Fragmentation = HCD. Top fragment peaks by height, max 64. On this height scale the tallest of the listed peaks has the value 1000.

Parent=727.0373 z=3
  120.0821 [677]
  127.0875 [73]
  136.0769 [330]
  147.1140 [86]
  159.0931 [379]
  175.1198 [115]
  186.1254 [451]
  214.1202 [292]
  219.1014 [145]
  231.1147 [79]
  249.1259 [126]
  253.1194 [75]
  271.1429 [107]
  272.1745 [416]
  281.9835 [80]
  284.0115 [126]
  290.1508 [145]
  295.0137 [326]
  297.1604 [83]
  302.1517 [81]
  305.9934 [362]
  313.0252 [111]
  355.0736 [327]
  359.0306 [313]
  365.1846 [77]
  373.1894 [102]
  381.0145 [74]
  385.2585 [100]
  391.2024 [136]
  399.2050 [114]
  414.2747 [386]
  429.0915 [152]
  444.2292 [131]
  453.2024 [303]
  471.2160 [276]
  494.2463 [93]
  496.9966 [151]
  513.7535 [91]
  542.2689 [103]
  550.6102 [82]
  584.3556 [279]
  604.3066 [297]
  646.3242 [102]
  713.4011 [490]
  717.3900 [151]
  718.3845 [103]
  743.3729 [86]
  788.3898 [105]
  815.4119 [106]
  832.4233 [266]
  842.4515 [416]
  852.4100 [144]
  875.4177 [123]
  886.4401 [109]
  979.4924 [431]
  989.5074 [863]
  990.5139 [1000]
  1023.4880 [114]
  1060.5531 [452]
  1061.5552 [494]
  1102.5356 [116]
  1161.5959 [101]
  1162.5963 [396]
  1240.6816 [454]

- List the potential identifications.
  * ERRMRAAFTAFEEAQLPR: high, 90%

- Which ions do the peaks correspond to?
  y8 iso1 990.5139
y8 989.5074
Imm-F 120.0821
y9 iso1 1061.5552
y6 713.4011
y9 1060.5531
y2 272.1745
y7 842.4515
y5 584.3556
int. AAF 290.1508
int. AAFT 391.2024
y1 175.1198
y11-17^2+ 646.3242
y10 1161.5959
y3 385.2585

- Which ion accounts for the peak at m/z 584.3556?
  The peak at m/z 584.3556 is y5: the last 5 residues (AQLPR), charge 1+.